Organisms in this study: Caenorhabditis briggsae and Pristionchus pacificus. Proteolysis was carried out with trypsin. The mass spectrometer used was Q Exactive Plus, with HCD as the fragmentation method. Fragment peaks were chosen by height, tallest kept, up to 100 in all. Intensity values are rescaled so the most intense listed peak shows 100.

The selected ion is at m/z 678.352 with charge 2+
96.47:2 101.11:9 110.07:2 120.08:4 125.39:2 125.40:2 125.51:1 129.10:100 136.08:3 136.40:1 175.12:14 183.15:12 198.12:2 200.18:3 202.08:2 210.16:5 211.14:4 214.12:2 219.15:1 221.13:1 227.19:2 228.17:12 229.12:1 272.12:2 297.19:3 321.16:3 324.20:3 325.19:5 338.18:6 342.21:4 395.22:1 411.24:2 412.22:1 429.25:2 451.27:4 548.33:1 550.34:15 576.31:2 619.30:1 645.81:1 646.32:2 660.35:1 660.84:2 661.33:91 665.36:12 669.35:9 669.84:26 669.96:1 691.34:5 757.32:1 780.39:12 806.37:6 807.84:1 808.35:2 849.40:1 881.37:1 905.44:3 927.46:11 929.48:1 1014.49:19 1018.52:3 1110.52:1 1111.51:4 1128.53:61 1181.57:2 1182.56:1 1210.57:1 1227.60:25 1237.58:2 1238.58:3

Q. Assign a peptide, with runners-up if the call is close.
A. KVNSFDDVIYR (confidence 99%)

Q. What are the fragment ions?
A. 101.11 [a(1)]; 120.08 [imm(F)]; 136.08 [imm(Y)]; 175.12 [y(1)]; 200.18 [a(2)]; 202.08 [int NS]; 210.16 [b(2)-H2O]; 211.14 [b(2)-NH3]; 214.12 [int VN]; 228.17 [b(2)]; 321.16 [y(2)-NH3]; 324.20 [b(3)-H2O]; 325.19 [b(3)-NH3]; 338.18 [y(2)]; 342.21 [b(3)]; 411.24 [b(4)-H2O]; 412.22 [b(4)-NH3]; 429.25 [b(4)]; 451.27 [y(3)]; 550.34 [y(4)]; 576.31 [b(5)]; 665.36 [y(5)]; 669.35 [precursor-H2O++]; 669.84 [precursor-NH3++]; 691.34 [b(6)]; 780.39 [y(6)]; 806.37 [b(7)]; 905.44 [b(8)]; 927.46 [y(7)]; 1014.49 [y(8)]; 1018.52 [b(9)]; 1110.52 [y(9)-H2O]; 1111.51 [y(9)-NH3]; 1128.53 [y(9)]; 1181.57 [b(10)]; 1210.57 [y(10)-NH3]; 1227.60 [y(10)]

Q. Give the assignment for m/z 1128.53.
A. m/z 1128.53 corresponds to y(9), i.e. the last 9 residues (NSFDDVIYR), charge 1+.

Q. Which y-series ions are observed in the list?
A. y1, y2, y3, y4, y5, y6, y7, y8, y9 and y10.

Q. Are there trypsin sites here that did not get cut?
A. Number missed: 1, directly after K1.